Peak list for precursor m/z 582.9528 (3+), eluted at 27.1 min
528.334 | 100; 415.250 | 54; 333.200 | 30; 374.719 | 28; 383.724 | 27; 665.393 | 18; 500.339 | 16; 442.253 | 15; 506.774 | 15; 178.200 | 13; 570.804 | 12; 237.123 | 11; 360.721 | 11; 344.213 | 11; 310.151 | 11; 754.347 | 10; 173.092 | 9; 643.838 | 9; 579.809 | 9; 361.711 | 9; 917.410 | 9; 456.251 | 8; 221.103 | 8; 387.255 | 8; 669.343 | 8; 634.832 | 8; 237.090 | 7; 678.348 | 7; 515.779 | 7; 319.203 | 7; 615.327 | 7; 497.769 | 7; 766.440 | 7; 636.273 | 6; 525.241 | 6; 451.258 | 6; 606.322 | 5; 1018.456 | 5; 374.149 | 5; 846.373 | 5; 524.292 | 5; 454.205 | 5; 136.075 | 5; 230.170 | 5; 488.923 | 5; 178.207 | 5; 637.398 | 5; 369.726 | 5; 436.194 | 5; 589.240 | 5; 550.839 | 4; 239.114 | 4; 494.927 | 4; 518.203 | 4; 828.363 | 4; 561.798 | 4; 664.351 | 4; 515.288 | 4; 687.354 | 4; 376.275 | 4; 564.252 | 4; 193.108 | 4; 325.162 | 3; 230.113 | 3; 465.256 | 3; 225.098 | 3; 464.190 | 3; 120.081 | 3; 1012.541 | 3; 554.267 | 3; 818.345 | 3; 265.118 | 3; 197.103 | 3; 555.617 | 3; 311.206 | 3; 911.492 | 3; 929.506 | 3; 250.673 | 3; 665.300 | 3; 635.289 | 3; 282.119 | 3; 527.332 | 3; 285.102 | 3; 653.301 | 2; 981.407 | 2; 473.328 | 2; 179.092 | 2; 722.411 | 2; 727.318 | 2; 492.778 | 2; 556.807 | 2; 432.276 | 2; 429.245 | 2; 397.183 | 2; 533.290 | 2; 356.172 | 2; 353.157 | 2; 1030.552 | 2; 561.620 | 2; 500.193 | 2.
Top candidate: (tmt)-NAIHTYTQAGSHM(ox)A (confident, 99%)
Mods: a TMT 6/10/11-plex tag on the N-terminus and oxidation on M13
Elemental formula: C71[13C]4H116N21[15N]O24S
Calculated monoisotopic mass: 1745.8358 Da
Bond coverage: 12 of 13
Organism: Mus musculus
Measured neutral mass: 1745.837 Da
Order not fixed by the main ion series: M13-A14
Ion assignments: 528.334 b3+, 415.250 b2+, 333.200 b4++, 374.719 b5-H2O++, 383.724 b5++, 665.393 b4+, 500.339 a3+, 506.774 b7-H2O++, 570.804 b8-H2O++, 237.123 int(TY-CO), 344.213 b1+, 310.151 y3-CH4SO+, 754.347 y8-CH4SO+, 173.092 y2-CH4SO+, 643.838 b10++, 579.809 b8++, 917.410 y9-CH4SO+, 456.251 b6-H2O++, 221.103 int(HT-H2O), 387.255 a2+, 634.832 b10-H2O++, 237.090 y2+, 678.348 b11-H2O++, 515.779 b7++, 615.327 b9++, 766.440 b5+, 525.241 y6-CH4SO+, 606.322 b9-H2O++, 1018.456 y10-CH4SO+, 374.149 y3+, 454.205 y5-CH4SO+, 136.075 imm. Y, 230.170 tag ion, 637.398 a4+, 589.240 y6+, 239.114 int(HT), 518.203 y5+, 687.354 b11++, 230.113 int(TQ), 465.256 b6++, 225.098 int(SH), 1012.541 b7-H2O+, 818.345 y8+, 265.118 int(TY), 197.103 int(SH-CO), 911.492 b6-H2O+, 929.506 b6+, 282.119 int(GSH), 285.102 int(HM(ox)), 653.301 y7-CH4SO+, 981.407 y9+, 397.183 y4-CH4SO+, 353.157 int(AGSH), 1030.552 b7+, 561.620 p-CH4SO+++, 500.193 y5-H2O+

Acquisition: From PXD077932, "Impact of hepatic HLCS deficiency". The sample originates from Mus musculus. Sample details: run type: fraction series; material: liver; genotype: Hlcs floxed; time: 24 h fasted; tmt mix: eGFP-injected control and iCre-injected Hlcs liver knockout; fraction: 15. Enzymatic digestion was performed using trypsin. The instrument in this experiment was Orbitrap Fusion Lumos; ions were fragmented by HCD.